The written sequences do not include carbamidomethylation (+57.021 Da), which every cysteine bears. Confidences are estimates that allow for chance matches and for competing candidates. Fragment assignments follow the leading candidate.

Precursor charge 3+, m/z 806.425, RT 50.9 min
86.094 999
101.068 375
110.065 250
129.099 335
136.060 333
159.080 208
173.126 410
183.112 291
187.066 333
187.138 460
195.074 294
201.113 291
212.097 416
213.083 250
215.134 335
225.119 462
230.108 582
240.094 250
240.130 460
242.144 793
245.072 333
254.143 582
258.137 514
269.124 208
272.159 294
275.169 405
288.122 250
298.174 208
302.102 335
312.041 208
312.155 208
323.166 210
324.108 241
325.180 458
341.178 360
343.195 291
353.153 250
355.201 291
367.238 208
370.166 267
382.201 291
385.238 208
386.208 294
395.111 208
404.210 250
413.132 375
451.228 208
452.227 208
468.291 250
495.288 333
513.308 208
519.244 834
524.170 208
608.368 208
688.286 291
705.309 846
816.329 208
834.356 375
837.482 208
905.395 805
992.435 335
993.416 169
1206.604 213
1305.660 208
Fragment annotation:
| m/z | ion |
|---|---|
| 275.169 | y2 |
| 404.210 | y3 |
| 519.244 | y4 |
| 705.309 | y6 |
| 353.153 | y6++ |
| 834.356 | y7 |
| 905.395 | y8 |
| 992.435 | y9 |
| 1305.660 | y12 |
| 242.144 | b2 |
| 343.195 | b3 |
| 513.308 | b5 |
| 258.137 | y2-NH3 |
| 386.208 | y3-H2O |
| 688.286 | y6-NH3 |
| 816.329 | y7-H2O |
| 225.119 | b2-NH3 |
| 325.180 | b3-H2O |
| 495.288 | b5-H2O |
| 608.368 | b6-H2O |
| 837.482 | b8-H2O |
| 159.080 | int GT |
| 272.159 | int TLG |
| 288.122 | int SAE |
| 302.102 | int GED |
| 86.094 | L/I immonium |
| 101.068 | Q immonium |
Hits:
1) LQTLGLTQGTVVTLSAEGEDEQK - 50%
2) LQTLGLTQGTVVTISAEGEDEQK - 50%
The I/L forms fit the peaks equally well.
Precursor neutral mass: 2416.253 Da

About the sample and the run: Phosphoproteomic-style LC-MS/MS runs of what is probably Klebsiella pneumoniae, with peptides enriched by hydroxy acid-modified metal oxide chromatography (HAMMOC). Runs include enriched samples, a precipitate fraction and a magA-labelled sample set, each in duplicate. Phosphopeptide enrichment by HAMMOC (hydroxy acid-modified metal oxide chromatography) followed by LC-MS/MS; some runs analyse a precipitate fraction. Digestion protease: trypsin.